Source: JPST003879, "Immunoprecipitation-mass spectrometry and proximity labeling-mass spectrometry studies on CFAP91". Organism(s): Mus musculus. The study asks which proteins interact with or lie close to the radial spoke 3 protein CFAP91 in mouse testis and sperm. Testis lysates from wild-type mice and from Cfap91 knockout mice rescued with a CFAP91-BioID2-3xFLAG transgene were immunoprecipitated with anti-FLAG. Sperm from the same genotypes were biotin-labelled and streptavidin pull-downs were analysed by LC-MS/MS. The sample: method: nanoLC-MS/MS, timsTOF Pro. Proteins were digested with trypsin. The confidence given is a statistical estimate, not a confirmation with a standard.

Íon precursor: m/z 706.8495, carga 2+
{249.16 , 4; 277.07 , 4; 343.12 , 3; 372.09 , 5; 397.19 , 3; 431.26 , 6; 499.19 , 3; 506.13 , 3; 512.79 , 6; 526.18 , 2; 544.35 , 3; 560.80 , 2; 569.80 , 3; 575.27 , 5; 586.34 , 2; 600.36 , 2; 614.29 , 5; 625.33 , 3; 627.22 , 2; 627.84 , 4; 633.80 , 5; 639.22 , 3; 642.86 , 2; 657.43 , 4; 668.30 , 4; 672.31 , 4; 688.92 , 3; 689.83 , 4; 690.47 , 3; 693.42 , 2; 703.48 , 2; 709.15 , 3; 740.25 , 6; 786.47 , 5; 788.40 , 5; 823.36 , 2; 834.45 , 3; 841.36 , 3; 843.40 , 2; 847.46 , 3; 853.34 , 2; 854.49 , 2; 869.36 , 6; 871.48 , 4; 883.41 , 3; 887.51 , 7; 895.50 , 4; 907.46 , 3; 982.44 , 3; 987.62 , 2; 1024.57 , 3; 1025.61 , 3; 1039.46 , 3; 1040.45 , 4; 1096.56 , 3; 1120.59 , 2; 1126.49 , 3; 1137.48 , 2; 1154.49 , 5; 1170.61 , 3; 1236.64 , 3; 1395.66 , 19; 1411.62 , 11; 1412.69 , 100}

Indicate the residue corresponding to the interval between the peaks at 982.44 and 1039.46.
The gap is 57.02, which matches glycine (G), residue mass 57.02.

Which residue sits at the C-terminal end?
Lysine (K).

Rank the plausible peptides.
C[+57.0215]NNHTELLGNLK [confident, 99%]

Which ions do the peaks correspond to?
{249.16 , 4 [unassigned]; 277.07 , 4 [unassigned]; 343.12 , 3 [unassigned]; 372.09 , 5 [b3-NH3]; 397.19 , 3 [unassigned]; 431.26 , 6 [y4]; 499.19 , 3 [unassigned]; 506.13 , 3 [unassigned]; 512.79 , 6 [y9^2]; 526.18 , 2 [b4]; 544.35 , 3 [y5]; 560.80 , 2 [y10-H2O^2]; 569.80 , 3 [unassigned]; 575.27 , 5 [unassigned]; 586.34 , 2 [unassigned]; 600.36 , 2 [unassigned]; 614.29 , 5 [unassigned]; 625.33 , 3 [unassigned]; 627.22 , 2 [b5]; 627.84 , 4 [unassigned]; 633.80 , 5 [b11^2]; 639.22 , 3 [unassigned]; 642.86 , 2 [unassigned]; 657.43 , 4 [y6]; 668.30 , 4 [unassigned]; 672.31 , 4 [unassigned]; 688.92 , 3 [unassigned]; 689.83 , 4 [unassigned]; 690.47 , 3 [unassigned]; 693.42 , 2 [unassigned]; 703.48 , 2 [unassigned]; 709.15 , 3 [unassigned]; 740.25 , 6 [unassigned]; 786.47 , 5 [y7]; 788.40 , 5 [unassigned]; 823.36 , 2 [unassigned]; 834.45 , 3 [unassigned]; 841.36 , 3 [a7]; 843.40 , 2 [unassigned]; 847.46 , 3 [unassigned]; 853.34 , 2 [unassigned]; 854.49 , 2 [unassigned]; 869.36 , 6 [b7]; 871.48 , 4 [unassigned]; 883.41 , 3 [unassigned]; 887.51 , 7 [y8]; 895.50 , 4 [unassigned]; 907.46 , 3 [unassigned]; 982.44 , 3 [b8]; 987.62 , 2 [unassigned]; 1024.57 , 3 [y9]; 1025.61 , 3 [unassigned]; 1039.46 , 3 [b9]; 1040.45 , 4 [unassigned]; 1096.56 , 3 [unassigned]; 1120.59 , 2 [y10-H2O]; 1126.49 , 3 [unassigned]; 1137.48 , 2 [unassigned]; 1154.49 , 5 [unassigned]; 1170.61 , 3 [unassigned]; 1236.64 , 3 [unassigned]; 1395.66 , 19 [unassigned]; 1411.62 , 11 [unassigned]; 1412.69 , 100 [prec]}

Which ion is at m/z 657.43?
m/z: 657.43 | Ion: y6 | Description: the last 6 residues (LLGNLK), charge 1+